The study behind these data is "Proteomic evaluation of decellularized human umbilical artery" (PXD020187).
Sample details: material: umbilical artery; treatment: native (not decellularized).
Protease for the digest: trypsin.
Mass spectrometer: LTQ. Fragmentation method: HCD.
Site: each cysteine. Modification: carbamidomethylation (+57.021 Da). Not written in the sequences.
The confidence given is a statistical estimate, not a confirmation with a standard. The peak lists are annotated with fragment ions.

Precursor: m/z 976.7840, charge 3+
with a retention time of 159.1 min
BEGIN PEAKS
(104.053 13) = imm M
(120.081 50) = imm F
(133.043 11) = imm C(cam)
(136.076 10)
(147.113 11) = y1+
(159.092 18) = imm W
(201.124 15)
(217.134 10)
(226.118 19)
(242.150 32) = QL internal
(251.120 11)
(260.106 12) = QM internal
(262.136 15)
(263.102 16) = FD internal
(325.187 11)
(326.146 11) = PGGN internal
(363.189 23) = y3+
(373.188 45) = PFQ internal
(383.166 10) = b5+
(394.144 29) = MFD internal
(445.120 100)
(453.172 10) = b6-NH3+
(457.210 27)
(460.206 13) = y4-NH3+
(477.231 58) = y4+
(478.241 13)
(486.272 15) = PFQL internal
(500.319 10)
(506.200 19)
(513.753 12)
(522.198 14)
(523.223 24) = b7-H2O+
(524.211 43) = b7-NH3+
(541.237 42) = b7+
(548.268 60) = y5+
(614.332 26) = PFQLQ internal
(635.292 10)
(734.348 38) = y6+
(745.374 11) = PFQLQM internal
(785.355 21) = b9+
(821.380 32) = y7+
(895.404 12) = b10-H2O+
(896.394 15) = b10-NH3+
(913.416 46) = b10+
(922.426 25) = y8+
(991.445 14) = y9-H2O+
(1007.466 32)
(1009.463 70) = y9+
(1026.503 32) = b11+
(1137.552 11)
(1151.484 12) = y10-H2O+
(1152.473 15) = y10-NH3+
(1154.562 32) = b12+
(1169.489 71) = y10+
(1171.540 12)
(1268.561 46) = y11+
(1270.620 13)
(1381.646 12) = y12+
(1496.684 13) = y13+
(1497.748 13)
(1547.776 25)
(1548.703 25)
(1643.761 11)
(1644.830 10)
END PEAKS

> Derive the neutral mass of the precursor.
By the relation M = (m/z − 1.00728) × 3, M is 2927.330 Da.

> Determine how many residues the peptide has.
Number of residues: 27.

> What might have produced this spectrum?
GPGGNSAPFQLQMFDIVCSTSWANTDK
Confidence: firm, 99%

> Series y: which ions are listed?
y1, y3, y4, y5, y6, y7, y8, y9, y10, y11, y12 and y13.

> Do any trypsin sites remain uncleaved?
The peptide contains none.

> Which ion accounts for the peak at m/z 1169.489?
At m/z 1169.489: y10+, corresponding to the last 10 residues (CSTSWANTDK), charge 1+.

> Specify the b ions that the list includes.
b5, b7, b9, b10, b11 and b12.